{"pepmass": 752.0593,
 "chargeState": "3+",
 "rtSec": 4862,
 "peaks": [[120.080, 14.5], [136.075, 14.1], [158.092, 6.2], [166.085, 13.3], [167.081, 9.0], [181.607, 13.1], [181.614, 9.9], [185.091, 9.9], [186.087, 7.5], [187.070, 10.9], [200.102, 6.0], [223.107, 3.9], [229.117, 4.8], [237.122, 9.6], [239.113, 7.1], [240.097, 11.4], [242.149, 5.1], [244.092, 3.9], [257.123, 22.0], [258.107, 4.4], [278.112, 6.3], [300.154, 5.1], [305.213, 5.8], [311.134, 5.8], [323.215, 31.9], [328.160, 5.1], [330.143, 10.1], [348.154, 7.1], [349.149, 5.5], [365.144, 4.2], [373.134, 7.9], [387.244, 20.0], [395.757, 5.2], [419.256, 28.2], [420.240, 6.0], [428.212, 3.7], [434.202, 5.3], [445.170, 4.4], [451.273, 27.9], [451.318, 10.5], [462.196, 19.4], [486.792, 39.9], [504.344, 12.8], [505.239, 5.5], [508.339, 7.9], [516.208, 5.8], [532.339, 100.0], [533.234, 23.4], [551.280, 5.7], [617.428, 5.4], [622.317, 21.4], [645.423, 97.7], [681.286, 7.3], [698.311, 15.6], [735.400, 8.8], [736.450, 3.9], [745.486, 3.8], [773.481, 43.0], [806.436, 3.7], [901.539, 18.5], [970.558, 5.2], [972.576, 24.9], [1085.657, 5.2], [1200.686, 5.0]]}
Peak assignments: 120.08 F immonium, 136.08 Y immonium, 158.09 int(NA-28), 166.09 y1, 167.08 int(PS-18), 185.09 int(PS), 186.09 int(NA), 187.07 int(DA), 200.10 int(QA), 229.12 int(ID), 237.12 y2, 240.10 int(AGE-18), 242.15 int(IQ), 244.09 int(DAG), 257.12 int(QQ), 258.11 int(AGE), 278.11 int(YN), 300.15 int(AID), 305.21 intact tag, 328.16 int(QQA), 330.14 int(PSY-18), 348.15 int(PSY), 349.15 int(YNA), 365.14 int(SYN), 373.13 int(DAGE), 419.26 b1, 428.21 int(QAID), 462.20 int(PSYN), 504.34 a2, 532.34 b2, 533.23 int(PSYNA), 617.43 a3, 645.42 b3, 681.29 y6-17, 698.31 y6, 745.49 a4, 773.48 b4, 901.54 b5, 972.58 b6, 1085.66 b7, 1200.69 b8
Best hit: (+304.21)-NIIQQAIDAGEVPSYNAF, high, 99%
PTMs: a TMTpro tag on the N-terminus
Molecular formula: C95[13C]7H157N23[15N]2O32
Monoisotopic mass: 2253.1602 Da
Explained intensity: 71%
Bonds covered: 11 of 17
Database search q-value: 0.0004
Source protein: DnaJ homolog subfamily C member 9 (DNAJC9, Q8WXX5)
Residues: 161-178
Order not shown by the fragments: A9-V12, P13-N16

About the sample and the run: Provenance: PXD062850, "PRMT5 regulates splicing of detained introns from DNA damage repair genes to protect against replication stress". Sample source (organism): Homo sapiens. The sample: material: Merkel cell carcinoma cells. The proteins underwent trypsin digestion. These are HCD spectra acquired on Orbitrap Eclipse.